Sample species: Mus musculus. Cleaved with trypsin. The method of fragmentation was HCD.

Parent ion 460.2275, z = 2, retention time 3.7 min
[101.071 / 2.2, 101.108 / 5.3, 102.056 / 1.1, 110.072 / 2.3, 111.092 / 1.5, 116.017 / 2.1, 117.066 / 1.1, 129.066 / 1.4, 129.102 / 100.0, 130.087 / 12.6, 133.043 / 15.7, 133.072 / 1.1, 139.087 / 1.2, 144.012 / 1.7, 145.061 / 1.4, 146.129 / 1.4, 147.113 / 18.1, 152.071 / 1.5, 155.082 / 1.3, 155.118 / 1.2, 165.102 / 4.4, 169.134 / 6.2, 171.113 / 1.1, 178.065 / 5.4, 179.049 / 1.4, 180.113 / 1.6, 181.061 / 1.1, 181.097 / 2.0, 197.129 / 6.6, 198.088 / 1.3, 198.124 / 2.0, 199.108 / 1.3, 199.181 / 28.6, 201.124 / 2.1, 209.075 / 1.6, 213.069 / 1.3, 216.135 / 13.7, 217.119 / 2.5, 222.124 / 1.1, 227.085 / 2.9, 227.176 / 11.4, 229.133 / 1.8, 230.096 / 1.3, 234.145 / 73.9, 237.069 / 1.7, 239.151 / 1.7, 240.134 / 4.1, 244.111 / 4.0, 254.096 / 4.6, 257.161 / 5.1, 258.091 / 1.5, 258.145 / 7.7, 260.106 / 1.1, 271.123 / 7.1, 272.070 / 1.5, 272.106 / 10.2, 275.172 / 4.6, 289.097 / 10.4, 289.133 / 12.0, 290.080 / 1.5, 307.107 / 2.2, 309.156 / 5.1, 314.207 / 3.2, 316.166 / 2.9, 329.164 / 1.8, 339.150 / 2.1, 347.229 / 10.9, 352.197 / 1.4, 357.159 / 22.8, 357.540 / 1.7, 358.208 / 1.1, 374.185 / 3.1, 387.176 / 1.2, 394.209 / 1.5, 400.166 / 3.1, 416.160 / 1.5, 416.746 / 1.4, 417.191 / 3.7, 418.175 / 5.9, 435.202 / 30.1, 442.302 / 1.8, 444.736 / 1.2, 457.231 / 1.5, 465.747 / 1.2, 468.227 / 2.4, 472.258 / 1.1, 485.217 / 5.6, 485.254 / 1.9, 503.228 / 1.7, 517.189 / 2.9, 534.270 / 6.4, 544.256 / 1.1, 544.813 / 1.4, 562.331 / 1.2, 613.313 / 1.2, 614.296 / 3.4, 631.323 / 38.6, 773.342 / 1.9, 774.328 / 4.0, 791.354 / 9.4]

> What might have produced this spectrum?
KC(+57.02)PVC(+57.02)QK
How sure: almost certain

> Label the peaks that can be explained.
147.113 -> y1, 275.172 -> y2, 435.202 -> y3, 534.270 -> y4, 631.323 -> y5, 316.166 -> y5²⁺, 791.354 -> y6, 289.133 -> b2, 485.254 -> b4, 773.342 -> b6, 387.176 -> b6²⁺, 129.102 -> y1-H2O, 130.087 -> y1-NH3, 257.161 -> y2-H2O, 258.145 -> y2-NH3, 417.191 -> y3-H2O, 418.175 -> y3-NH3, 614.296 -> y5-NH3, 774.328 -> y6-NH3, 271.123 -> b2-H2O, 272.106 -> b2-NH3, 468.227 -> b4-NH3, 101.108 -> a1, 357.159 -> internal C(+57.02)PV, 485.217 -> internal PVC(+57.02)Q, 517.189 -> internal C(+57.02)PVC(+57.02), 101.071 -> imm Q, 133.043 -> imm C(cam)

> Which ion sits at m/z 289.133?
That's b2 at m/z 289.133, in other words the first 2 residues (KC), charge 1+.

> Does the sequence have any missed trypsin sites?
The missed-cleavage count is 1, with no cut after K1.

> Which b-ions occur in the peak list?
b2, b4 and b6.

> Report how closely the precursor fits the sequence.
Calculation gives m/z 460.2280, hence an error of -1.2 ppm.